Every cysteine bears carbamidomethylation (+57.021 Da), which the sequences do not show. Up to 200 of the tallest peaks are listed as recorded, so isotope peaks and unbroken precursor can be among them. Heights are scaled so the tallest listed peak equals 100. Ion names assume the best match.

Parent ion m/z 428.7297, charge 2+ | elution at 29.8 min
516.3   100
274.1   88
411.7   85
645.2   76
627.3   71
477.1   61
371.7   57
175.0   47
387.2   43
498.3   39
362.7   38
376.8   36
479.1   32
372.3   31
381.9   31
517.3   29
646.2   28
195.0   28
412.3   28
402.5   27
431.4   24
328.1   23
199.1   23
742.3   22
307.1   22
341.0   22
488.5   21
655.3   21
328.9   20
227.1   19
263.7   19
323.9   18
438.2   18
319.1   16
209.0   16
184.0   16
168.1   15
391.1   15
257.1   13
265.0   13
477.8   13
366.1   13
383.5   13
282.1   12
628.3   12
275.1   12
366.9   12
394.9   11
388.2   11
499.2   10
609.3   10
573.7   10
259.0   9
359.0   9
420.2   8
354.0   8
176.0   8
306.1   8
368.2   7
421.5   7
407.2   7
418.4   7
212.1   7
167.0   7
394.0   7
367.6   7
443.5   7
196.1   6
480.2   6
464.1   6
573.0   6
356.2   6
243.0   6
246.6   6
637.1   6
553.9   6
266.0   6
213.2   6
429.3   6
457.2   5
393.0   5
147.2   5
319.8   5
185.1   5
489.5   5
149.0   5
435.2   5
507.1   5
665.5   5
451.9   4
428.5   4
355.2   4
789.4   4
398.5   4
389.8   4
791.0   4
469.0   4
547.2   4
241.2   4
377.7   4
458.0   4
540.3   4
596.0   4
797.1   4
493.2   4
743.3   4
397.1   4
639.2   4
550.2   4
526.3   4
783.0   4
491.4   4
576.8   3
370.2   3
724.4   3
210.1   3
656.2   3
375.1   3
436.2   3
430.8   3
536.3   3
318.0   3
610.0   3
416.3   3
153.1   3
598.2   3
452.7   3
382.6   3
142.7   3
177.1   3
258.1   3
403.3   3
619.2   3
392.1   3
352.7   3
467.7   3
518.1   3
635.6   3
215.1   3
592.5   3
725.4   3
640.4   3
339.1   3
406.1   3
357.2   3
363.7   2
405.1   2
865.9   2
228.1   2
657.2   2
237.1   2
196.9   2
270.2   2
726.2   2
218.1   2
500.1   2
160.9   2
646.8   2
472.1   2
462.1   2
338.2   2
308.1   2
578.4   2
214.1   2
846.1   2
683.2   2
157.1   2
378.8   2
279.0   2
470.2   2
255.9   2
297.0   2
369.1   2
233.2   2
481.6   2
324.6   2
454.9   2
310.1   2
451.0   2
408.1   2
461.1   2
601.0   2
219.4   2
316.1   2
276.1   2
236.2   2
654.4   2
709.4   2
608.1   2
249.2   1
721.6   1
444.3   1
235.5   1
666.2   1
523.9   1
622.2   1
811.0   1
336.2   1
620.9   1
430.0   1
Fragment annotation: y1 +R at 175.0, y2 +V at 274.1, y3 +I at 387.2, y4 +E at 516.3, y5 +E at 645.2, y6 +P at 742.3, y6(2+) at 371.7, b2 +NP at 212.1, b3 +E at 341.0, y2-NH3 at 257.1, y6-H2O at 724.4, b2-NH3 at 195.0, a2 at 184.0, y3 isotope at 388.2, y4 isotope at 517.3, y5 isotope at 646.2, y6 isotope at 743.3
Leading candidate: NPEEIVR
Est. probability: 0.99
PTMs: none
Chemical formula: C36H61N11O13
Calculated mass: 855.4450 Da
Share of listed intensity explained: 30%
Cleavages seen: 6 of 6
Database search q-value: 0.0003
Protein match: Large ribosomal subunit protein uL13 (rplM, D6GR79)
Protein positions: 96-102
Species: Filifactor alocis
Neutral mass: 855.445 Da
Residues the ladder does not order: none

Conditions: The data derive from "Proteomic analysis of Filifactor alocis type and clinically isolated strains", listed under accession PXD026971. Organism: Filifactor alocis. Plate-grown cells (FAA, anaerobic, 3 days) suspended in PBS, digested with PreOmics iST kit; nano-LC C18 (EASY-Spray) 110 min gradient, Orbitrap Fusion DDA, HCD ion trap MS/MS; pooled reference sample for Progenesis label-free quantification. The sample: material: cells; medium: fastidious anaerobe agar; time: 3 days; extract: tryptic digest (PreOmics iST). enzyme=trypsin. Acquisition details: instrument Orbitrap Fusion, fragmentation HCD. Fragment masses are of low resolution, good to about 0.5 m/z.